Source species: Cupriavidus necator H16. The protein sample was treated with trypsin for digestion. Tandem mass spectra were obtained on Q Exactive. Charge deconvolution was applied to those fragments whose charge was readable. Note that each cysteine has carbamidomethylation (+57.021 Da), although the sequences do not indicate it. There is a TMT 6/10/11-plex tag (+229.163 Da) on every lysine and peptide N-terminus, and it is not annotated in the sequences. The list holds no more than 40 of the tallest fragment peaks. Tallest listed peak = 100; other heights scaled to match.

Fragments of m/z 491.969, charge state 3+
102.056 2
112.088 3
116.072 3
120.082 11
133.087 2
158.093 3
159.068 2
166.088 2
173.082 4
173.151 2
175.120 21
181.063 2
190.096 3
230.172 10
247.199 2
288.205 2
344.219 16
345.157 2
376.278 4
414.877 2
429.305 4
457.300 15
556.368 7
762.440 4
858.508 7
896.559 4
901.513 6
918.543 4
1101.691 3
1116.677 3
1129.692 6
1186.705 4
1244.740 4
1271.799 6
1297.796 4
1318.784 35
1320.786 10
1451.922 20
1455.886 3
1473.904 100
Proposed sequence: NIVPVLIEGLR with a sodium ion in place of a proton (+21.982 Da); the site is not settled (confidence 90%)
Protein match: Glutamine--fructose-6-phosphate aminotransferase [isomerizing] (glmS, Q0KF06)
Protein positions: 12-22
Labelled peaks:
102.056 2 ?
112.088 3 R-NH3 immonium
116.072 3 ?
120.082 11 ?
133.087 2 ?
158.093 3 y1-NH3
159.068 2 ?
166.088 2 ?
173.082 4 ?
173.151 2 ?
175.120 21 y1
181.063 2 ?
190.096 3 ?
230.172 10 intact tag
247.199 2 ?
288.205 2 y2
344.219 16 b1
345.157 2 ?
376.278 4 ?
414.877 2 ?
429.305 4 a2
457.300 15 b2
556.368 7 b3
762.440 4 ?
858.508 7 ?
896.559 4 ?
901.513 6 y8-NH3
918.543 4 y8
1101.691 3 a8
1116.677 3 ?
1129.692 6 b8
1186.705 4 b9
1244.740 4 ?
1271.799 6 ?
1297.796 4 ?
1318.784 35 ?
1320.786 10 ?
1451.922 20 ?
1455.886 3 ?
1473.904 100 precursor